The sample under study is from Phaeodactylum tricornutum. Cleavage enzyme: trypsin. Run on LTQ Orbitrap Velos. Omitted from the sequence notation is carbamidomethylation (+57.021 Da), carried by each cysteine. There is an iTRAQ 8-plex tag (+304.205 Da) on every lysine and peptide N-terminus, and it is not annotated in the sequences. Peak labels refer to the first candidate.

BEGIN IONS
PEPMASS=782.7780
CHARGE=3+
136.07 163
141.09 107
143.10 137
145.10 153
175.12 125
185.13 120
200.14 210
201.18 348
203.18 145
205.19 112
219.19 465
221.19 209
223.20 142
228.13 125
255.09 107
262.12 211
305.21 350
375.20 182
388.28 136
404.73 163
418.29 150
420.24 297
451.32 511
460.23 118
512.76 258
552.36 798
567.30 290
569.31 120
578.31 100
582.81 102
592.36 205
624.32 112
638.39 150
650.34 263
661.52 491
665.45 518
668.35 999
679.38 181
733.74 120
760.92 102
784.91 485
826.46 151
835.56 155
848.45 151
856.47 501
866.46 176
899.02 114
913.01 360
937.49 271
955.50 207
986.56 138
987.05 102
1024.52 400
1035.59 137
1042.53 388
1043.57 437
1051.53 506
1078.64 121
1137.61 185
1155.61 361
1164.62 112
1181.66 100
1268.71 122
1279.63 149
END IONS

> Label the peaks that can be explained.
552.36,y_2
665.45,y_3
451.32,y_1
1024.52,b_7-18
1042.53,b_7
1155.61,b_8
305.21,tag ion
937.49,b_6-18
955.50,b_6
592.36,b_3
1137.61,b_8-18
679.38,b_4
835.56,y_5
826.46,b_5
1268.71,b_9
1078.64,y_7

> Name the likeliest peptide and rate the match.
STVSFESLLENGLITK
Certainty: near certain

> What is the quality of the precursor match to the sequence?
Calculated m/z 782.7841 implies an error of -7.7 ppm.